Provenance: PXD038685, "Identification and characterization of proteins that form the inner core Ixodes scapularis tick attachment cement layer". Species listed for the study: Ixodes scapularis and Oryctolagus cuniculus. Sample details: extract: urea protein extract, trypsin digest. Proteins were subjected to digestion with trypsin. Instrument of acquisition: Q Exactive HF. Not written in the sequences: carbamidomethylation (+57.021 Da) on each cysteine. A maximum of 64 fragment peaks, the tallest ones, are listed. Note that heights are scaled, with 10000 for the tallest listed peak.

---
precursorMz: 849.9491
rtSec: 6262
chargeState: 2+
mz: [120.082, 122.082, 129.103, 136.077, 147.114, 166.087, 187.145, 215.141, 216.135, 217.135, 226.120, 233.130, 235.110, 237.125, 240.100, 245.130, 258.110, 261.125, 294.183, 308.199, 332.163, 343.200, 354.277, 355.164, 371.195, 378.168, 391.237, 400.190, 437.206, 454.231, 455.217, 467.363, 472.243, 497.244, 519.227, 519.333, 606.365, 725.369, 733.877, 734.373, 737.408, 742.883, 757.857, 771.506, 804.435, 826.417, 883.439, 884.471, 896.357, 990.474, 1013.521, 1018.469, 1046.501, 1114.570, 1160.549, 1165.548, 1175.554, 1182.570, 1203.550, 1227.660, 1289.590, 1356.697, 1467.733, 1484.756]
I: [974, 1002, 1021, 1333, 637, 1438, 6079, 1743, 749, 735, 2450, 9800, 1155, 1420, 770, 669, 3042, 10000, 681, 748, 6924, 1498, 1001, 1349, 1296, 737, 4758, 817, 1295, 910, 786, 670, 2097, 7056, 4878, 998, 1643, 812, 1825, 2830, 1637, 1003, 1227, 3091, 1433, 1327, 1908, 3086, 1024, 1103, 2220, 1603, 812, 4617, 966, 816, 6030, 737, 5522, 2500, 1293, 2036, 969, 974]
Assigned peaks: imm F at 120.08, y1-18 at 129.10, y1 at 147.11, a2 at 187.15, b2 at 215.14, y2 at 294.18, b3 at 343.20, int. IQE at 371.20, int. TEF at 378.17, y3 at 391.24, b4-18 at 454.23, b4-17 at 455.22, b4 at 472.24, y4 at 519.33, y5 at 606.37, y12-18^2+ at 733.88, y12-17^2+ at 734.37, y6 at 737.41, y12^2+ at 742.88, y7 at 884.47, y8 at 1013.52, y9 at 1114.57, y10 at 1227.66, y11 at 1356.70, y12-17 at 1467.73, y12 at 1484.76
Peptide: TIQELTEFMSKPFK (prob. 0.99)
Modified residues: none | Monoisotopic mass: 1697.8698 Da | Explained intensity: 36% | Bond coverage: 12 of 13 | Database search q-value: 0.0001 | Taxon: Ixodes scapularis | Observed mass: 1697.884 Da